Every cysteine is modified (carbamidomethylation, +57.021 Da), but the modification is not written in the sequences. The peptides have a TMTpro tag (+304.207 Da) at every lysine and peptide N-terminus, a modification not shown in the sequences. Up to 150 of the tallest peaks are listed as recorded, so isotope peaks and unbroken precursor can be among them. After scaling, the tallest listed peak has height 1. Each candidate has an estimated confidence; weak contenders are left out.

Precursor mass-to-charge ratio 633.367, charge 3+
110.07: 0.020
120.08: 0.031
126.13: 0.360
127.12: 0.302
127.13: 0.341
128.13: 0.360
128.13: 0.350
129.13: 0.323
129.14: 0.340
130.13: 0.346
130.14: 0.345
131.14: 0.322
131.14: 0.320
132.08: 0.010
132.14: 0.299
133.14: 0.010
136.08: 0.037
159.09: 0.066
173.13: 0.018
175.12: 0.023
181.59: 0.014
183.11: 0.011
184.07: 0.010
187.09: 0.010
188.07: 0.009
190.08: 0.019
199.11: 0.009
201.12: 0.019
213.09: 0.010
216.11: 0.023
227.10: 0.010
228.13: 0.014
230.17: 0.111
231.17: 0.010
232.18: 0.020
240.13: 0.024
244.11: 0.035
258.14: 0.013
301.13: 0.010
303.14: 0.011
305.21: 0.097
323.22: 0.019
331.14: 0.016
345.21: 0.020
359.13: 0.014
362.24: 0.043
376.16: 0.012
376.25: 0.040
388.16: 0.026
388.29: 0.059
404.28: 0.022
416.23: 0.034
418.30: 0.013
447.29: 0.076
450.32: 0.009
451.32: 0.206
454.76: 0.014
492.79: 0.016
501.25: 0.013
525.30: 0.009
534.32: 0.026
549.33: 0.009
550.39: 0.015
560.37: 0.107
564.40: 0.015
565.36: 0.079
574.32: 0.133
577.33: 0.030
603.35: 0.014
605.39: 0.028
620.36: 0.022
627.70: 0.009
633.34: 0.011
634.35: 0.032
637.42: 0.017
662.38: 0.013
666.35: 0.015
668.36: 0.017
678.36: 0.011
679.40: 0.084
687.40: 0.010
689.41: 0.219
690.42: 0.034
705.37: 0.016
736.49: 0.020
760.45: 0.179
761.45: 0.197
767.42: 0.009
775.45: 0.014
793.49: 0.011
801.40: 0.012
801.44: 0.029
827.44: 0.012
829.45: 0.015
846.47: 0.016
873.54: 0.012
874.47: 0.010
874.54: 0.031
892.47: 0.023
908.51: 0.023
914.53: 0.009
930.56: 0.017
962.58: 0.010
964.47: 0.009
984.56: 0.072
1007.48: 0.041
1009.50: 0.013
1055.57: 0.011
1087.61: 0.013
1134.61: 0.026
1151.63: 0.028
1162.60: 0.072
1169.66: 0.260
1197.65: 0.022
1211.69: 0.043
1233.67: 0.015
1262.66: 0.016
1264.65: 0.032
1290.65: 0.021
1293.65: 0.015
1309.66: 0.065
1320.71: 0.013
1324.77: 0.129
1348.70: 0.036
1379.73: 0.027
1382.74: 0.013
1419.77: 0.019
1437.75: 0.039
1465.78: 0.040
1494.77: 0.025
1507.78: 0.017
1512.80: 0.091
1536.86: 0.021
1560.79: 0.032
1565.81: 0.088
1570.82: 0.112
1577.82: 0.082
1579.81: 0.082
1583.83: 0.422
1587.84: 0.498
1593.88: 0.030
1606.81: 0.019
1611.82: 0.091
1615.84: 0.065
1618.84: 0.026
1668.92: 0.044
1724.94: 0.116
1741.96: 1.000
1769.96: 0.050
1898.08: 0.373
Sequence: GPDINLPEVSVK + a sodium ion in place of a proton (+21.982 Da) (site open)
Match confidence: 40%
Observed mass: 1897.079 Da
Peaks accounted for:
1898.08  p
126.13  reporter ion
128.13  reporter ion
128.13  reporter ion
130.13  reporter ion
130.14  reporter ion
127.13  reporter ion
129.14  reporter ion
129.13  reporter ion
131.14  reporter ion
131.14  reporter ion
127.12  reporter ion
132.14  reporter ion
451.32  y1
574.32  b3
1324.77  y9
305.21  tag ion
1162.60  b8
984.56  y6
362.24  b1
1211.69  y8
1348.70  b10
801.44  b5
1134.61  a8
1536.86  y11
736.49  y4
637.42  y3
492.79  y6++
550.39  y2
1320.71  a10
687.40  b4
133.14  reporter ion
549.33  y7++
914.53  b6

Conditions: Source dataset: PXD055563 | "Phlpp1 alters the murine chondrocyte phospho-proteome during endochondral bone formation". The sample was prepared from Mus musculus. Sample conditions: material: chondrocytes; extract: total protein (unenriched); fraction: 04. Digestion protease: trypsin. Run on Orbitrap Fusion Lumos.